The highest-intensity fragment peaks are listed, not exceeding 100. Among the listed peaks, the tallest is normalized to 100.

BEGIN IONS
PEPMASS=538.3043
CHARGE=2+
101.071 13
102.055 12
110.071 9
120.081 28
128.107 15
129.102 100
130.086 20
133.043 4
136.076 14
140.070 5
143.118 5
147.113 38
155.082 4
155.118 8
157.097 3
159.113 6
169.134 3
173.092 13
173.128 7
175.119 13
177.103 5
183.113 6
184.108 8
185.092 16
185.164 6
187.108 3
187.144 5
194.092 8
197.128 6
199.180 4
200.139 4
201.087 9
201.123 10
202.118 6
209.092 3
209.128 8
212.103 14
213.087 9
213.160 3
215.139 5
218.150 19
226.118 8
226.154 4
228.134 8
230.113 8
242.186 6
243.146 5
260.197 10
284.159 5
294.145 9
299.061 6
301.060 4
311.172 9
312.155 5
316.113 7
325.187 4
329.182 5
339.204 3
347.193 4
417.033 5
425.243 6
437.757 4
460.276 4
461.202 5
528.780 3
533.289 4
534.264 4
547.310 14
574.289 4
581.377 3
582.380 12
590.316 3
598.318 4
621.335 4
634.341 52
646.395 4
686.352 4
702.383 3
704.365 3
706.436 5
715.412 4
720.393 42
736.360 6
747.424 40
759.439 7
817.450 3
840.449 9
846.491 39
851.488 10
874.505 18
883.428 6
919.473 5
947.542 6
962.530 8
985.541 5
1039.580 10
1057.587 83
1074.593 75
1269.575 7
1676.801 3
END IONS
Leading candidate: QTVLSSLEAK, probability 99%
PTMs: none
Calculated monoisotopic mass: 1074.5921 Da
Intensity explained: 40%
Residues whose order the peaks leave open: none
What each peak is: y1 147.113 | y2 218.150 | y3 347.193 | y4 460.276 | y5 547.310 | y6 634.341 | y7 747.424 | y8 846.491 | y9 947.542 | b2 230.113 | b3 329.182 | y1-H2O 129.102 | y1-NH3 130.086 | y2-H2O 200.139 | y2-NH3 201.123 | b2-H2O 212.103 | b2-NH3 213.087 | b3-H2O 311.172 | b3-NH3 312.155 | b4-NH3 425.243 | b6-H2O 598.318 | b8-H2O 840.449 | a1 101.071 | a2 202.118 | Imm-E 102.055

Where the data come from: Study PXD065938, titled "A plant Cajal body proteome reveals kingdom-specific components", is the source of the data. Material from Nicotiana benthamiana was analysed. Sample details: material: leaf nuclear fractions and isolated Cajal bodies; extract: fluorescence-activated sorted nuclei and particles, crosslink reversed; method: label-free, Orbitrap Exploris 480, top20 HCD; pooled peak list. Digestion: trypsin. Note that fragments of known charge are reported as if singly charged.